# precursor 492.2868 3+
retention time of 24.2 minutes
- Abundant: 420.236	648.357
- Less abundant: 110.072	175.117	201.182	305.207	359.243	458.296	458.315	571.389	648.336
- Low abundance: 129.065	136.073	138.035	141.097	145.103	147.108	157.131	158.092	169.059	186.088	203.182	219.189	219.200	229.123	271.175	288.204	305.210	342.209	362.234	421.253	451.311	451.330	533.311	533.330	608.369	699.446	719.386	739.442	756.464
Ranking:
  [iTRAQ8plex]-DIDAGQLVALR, probability 0.99
Explained intensity: 58%; Bond coverage: 10 of 10; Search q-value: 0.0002; Protein: Protein TIC110 (Ahy_B07g087254, A0A444YBN6); Residues: 303-313; Taxon: Arachis hypogaea; Measured neutral mass: 1473.839 Da; Order not fixed by the main ion series: none
Ions assigned: y1 +R at 175.117, y2 +L at 288.204, y3 +A at 359.243, y4 +V at 458.315, y5 +L at 571.389, y6 +Q at 699.446, y7 +G at 756.464, b1 +[iTRAQ8plex]-D at 420.236, b2 +I at 533.330, b3 +D at 648.357, b4 +A at 719.386, y1-NH3 at 158.092, y2-NH3 at 271.175, y3-NH3 at 342.209, y7-NH3 at 739.442, internal AG at 129.065, internal GQ at 186.088, intact tag at 305.210

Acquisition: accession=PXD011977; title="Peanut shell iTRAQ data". The origin of the sample is Arachis hypogaea. Conditions of this sample: run type: fraction series; material: shell; extract: high-pH reversed-phase peptide fraction; itraq channels: mixed treatment conditions. The digestion used trypsin. Tandem mass spectra were obtained on TripleTOF 5600.